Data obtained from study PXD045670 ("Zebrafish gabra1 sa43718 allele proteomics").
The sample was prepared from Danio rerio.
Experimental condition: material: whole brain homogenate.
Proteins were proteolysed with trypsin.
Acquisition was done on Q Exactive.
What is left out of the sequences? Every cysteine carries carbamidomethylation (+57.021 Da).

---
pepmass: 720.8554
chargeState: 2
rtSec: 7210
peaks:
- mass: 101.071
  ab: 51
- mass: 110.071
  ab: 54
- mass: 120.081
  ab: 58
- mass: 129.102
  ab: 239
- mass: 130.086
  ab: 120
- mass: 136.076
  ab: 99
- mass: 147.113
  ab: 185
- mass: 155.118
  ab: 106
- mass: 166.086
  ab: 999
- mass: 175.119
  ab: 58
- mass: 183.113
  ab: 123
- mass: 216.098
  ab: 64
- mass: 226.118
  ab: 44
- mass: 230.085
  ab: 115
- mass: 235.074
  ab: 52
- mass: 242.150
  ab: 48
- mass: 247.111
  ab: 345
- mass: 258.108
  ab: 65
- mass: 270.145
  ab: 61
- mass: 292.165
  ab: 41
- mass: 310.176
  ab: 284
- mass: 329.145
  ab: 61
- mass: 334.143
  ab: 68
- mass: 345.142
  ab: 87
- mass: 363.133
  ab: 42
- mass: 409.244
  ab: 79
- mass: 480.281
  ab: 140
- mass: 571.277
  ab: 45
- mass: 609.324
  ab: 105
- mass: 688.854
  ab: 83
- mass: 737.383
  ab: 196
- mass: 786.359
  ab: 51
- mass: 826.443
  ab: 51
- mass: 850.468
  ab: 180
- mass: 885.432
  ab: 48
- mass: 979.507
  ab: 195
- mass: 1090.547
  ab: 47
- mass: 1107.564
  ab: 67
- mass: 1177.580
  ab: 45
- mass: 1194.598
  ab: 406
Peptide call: VM(ox)SQEIQEAVYK
Confidence in the match: very strong
Lower-ranked matches: n/a
Modifications: oxidation on M2
Formula: C62H101N15O22S
Explained intensity: 69%
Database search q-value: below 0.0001
Source protein: Cytoplasmic dynein 1 heavy chain 1 (dync1h1, Q2LEK1)
Measured neutral mass: 1439.696 Da
Residues the ladder does not order: V1-M2
Matched peaks:
m/z 147.113: y1
m/z 310.176: y2
m/z 409.244: y3
m/z 480.281: y4
m/z 609.324: y5
m/z 737.383: y6
m/z 850.468: y7
m/z 979.507: y8
m/z 1107.564: y9
m/z 1194.598: y10
m/z 247.111: b2
m/z 334.143: b3
m/z 129.102: y1-H2O
m/z 130.086: y1-NH3
m/z 292.165: y2-H2O
m/z 1090.547: y9-NH3
m/z 1177.580: y10-NH3
m/z 183.113: b2-CH4SO
m/z 270.145: b3-CH4SO
m/z 688.854: p-CH4SO^2+
m/z 216.098: SQ internal
m/z 235.074: M(ox)S internal
m/z 242.150: IQ internal
m/z 258.108: QE internal
m/z 329.145: QEA internal
m/z 345.142: SQE internal
m/z 363.133: M(ox)SQ internal
m/z 101.071: imm. Q
m/z 136.076: imm. Y